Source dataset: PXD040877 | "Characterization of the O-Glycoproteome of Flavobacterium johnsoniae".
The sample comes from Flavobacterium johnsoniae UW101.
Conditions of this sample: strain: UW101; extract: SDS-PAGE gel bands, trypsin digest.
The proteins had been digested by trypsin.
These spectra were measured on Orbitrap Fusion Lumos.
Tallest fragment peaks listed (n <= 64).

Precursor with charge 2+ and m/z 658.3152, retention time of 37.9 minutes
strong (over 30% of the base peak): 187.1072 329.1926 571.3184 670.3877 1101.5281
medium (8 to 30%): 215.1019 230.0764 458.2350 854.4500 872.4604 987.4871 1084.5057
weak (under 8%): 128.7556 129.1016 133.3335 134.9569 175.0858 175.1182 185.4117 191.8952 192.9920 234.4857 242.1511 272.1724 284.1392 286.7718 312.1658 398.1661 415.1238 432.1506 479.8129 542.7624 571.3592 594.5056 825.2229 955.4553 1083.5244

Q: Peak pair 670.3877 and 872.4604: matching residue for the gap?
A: Observed difference: 202.0727. Matching residue: tryptophan (W) with oxidation. Residue mass: 202.0742.

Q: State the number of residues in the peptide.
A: It has 11 residues.

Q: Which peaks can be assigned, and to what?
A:
175.1182,y1
272.1724,y2
329.1926,y3
458.2350,y4
571.3184,y5
670.3877,y6
872.4604,y7
987.4871,y8
1101.5281,y9
215.1019,b2
312.1658,y3-NH3
854.4500,y7-H2O
1083.5244,y9-H2O
1084.5057,y9-NH3
187.1072,a2
230.0764,ND internal
432.1506,NDW(ox) internal

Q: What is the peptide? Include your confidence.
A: DVNDW(ox)VIEGPR
ID confidence: fairly confident
Close rivals: none